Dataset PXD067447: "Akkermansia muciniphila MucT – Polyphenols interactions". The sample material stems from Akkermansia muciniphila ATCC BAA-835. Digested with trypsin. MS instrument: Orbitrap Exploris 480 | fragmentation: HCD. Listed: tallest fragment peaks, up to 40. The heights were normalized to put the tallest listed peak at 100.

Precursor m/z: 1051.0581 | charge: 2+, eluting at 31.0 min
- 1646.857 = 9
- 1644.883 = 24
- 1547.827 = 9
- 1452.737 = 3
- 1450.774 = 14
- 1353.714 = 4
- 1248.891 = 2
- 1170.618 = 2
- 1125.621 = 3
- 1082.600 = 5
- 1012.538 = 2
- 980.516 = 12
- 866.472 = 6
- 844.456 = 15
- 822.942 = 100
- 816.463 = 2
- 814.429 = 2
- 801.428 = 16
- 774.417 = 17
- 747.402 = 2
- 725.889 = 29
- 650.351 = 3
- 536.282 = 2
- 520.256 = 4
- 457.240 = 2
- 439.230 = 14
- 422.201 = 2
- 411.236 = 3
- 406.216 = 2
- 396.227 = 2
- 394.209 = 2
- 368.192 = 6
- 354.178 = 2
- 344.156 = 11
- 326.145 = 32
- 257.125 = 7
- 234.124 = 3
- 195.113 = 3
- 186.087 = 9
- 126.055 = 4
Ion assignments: 186.087 b2 | 195.113 internal PP | 257.125 b3 | 326.145 b4-H2O | 344.156 b4 | 396.227 internal PALN | 406.216 y3 | 439.230 b5-H2O | 457.240 b5 | 520.256 y4 | 536.282 b6-H2O | 725.889 y14++ | 774.417 y15++ | 801.428 y7 | 814.429 y16-NH3++ | 822.942 y16++ | 1082.600 y10 | 1353.714 y13 | 1450.774 y14 | 1547.827 y15 | 1644.883 y16
Peptide: NAASIPPPPSSPAIPALNMQK
Reliability: 0.99
Calculated monoisotopic mass: 2100.1038 Da
Bonds covered: 11 of 20
Protein: Serine/threonine protein kinase (Amuc_0196, B2UM91)
Taxon: Akkermansia muciniphila
Order not fixed by the main ion series: N1-A2, P9-S11, P12-I14, P15-L17, M19-K21